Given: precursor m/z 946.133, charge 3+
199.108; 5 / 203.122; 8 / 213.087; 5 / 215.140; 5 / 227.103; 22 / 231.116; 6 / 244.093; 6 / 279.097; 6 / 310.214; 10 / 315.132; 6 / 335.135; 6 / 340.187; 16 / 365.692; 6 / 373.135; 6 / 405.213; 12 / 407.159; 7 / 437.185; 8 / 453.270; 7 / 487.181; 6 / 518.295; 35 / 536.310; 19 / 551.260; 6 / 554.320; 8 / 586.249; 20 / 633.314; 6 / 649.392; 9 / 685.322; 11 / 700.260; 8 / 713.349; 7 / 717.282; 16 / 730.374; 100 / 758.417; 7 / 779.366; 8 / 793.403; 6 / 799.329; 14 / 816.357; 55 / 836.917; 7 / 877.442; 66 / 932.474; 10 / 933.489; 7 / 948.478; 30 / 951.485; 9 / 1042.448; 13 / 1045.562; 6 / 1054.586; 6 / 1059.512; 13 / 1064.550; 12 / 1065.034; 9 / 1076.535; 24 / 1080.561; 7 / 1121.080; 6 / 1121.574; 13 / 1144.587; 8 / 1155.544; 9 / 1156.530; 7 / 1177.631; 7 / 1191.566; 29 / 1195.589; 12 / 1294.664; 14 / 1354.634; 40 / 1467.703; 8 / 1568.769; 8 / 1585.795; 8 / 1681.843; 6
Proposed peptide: MVDEQNVPEILTLYDQAFPDLTER
Reliability: very high, 99%
Next best: none close
Chemical formula: C125H194N30O43S | Matched intensity: 71% | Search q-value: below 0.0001 | Observed mass: 2835.377 Da | Order not shown by the fragments: M1-V2, D3-N6, P8-E9, T22-R24
Labelled peaks:
405.213,y3
518.295,y4
633.314,y5
730.374,y6
365.692,y6(2+)
877.442,y7
948.478,y8
1076.535,y9
1191.566,y10
1354.634,y11
1467.703,y12
1568.769,y13
1681.843,y14
231.116,b2
717.282,b6
816.357,b7
1042.448,b9
1155.544,b10
713.349,y6-17
1059.512,y9-17
700.260,b6-17
799.329,b7-17
203.122,a2
199.108,int PE-28
213.087,int PD
215.140,int LT
227.103,int PE
244.093,int DQ
279.097,int YD
315.132,int DQA
340.187,int PEI
373.135,int DEQ
407.159,int YDQ
453.270,int PEIL
487.181,int DEQN
554.320,int PEILT

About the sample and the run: Peptides were produced with trypsin as the protease. Fragmentation by HCD.